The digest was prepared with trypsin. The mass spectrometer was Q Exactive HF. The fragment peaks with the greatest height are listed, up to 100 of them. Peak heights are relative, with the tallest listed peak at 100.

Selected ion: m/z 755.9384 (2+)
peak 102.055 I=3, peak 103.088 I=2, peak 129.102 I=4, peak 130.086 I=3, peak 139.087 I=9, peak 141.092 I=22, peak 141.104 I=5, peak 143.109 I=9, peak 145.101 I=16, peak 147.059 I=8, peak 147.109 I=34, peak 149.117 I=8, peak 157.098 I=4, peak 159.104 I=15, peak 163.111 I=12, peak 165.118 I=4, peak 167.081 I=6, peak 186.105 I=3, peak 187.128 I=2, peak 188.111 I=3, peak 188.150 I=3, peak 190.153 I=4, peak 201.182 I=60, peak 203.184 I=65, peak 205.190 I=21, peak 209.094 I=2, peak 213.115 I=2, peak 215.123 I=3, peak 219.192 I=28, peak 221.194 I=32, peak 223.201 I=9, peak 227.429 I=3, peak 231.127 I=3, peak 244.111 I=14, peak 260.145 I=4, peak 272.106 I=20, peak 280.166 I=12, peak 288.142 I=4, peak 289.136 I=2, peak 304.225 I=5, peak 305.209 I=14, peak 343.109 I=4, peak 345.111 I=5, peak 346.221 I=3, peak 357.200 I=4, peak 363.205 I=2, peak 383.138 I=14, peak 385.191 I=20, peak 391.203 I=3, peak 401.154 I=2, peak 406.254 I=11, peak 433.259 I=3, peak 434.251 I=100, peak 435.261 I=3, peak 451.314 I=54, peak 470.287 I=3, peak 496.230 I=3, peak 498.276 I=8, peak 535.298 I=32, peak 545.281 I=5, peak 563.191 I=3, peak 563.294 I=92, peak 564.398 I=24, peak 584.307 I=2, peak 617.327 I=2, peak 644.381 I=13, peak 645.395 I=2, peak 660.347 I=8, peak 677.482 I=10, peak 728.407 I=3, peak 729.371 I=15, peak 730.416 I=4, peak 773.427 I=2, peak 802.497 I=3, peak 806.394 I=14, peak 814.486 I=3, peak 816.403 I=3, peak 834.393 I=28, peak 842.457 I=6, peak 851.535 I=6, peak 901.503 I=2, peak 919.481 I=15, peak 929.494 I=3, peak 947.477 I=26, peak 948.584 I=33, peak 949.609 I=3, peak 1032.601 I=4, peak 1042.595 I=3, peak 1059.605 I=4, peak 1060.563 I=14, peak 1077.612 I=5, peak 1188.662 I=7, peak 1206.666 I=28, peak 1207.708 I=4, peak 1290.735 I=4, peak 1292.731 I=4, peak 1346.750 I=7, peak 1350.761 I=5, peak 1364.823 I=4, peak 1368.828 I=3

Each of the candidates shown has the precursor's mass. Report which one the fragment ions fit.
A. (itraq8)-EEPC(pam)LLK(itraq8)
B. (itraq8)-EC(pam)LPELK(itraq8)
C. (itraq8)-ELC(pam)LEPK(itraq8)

Candidate A.

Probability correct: 0.90
Peak annotations: 102.055 [immonium E], 305.209 [cleaved tag], 385.191 [int PC(pam)L], 406.254 [a(1)], 434.251 [b(1)], 451.314 [y(1)], 535.298 [a(2)], 545.281 [b(2)-H2O], 563.294 [b(2)], 564.398 [y(2)], 660.347 [b(3)], 677.482 [y(3)], 806.394 [a(4)], 834.393 [b(4)], 851.535 [y(4)], 919.481 [a(5)], 947.477 [b(5)], 948.584 [y(5)], 1059.605 [y(6)-H2O], 1060.563 [b(6)], 1077.612 [y(6)]